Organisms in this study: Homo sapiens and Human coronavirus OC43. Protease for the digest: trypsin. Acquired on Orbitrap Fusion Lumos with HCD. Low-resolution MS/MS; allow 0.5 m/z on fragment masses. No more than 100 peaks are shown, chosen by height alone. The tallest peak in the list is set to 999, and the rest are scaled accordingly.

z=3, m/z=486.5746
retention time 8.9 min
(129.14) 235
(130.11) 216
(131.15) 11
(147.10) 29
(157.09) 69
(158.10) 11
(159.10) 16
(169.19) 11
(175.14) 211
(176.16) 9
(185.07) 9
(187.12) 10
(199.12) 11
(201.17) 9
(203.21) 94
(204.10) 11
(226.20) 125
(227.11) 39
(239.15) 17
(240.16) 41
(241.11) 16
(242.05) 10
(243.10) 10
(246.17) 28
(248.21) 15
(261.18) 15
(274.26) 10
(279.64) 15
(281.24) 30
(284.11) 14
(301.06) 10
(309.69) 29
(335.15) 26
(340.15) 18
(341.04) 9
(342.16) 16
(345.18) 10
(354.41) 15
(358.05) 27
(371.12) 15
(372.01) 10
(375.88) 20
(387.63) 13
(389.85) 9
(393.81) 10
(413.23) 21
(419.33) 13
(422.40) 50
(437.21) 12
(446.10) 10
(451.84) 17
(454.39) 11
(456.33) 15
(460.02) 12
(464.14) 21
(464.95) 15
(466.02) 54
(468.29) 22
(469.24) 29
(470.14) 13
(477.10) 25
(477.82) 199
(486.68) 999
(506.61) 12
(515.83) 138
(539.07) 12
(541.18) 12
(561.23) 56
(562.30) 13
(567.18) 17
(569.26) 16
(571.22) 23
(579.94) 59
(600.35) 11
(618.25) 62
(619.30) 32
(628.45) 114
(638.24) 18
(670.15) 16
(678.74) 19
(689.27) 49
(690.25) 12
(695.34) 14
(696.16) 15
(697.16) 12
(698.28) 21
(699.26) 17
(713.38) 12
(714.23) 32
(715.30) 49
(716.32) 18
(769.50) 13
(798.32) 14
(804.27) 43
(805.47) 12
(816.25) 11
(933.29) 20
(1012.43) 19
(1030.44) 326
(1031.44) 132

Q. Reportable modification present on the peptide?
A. No.

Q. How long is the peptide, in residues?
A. Peptide length = 14 residues.

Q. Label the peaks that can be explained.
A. 147.10 is y(1), 248.21 is y(2), 335.15 is y(3), 464.14 is y(4), 561.23 is y(5), 281.24 is y(5)(2+), 618.25 is y(6), 309.69 is y(6)(2+), 689.27 is y(7), 345.18 is y(7)(2+), 804.27 is y(8), 933.29 is y(9), 1030.44 is y(10), 515.83 is y(10)(2+), 579.94 is y(11)(2+), 628.45 is y(12)(2+), 678.74 is y(13)(2+), 129.14 is y(1)-H2O, 185.07 is b(2)-H2O, 175.14 is a(2), 562.30 is y(5) 13C, 690.25 is y(7) 13C, 1031.44 is y(10) 13C

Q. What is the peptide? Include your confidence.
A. TTPKPEDAGPESTK, secure, 99%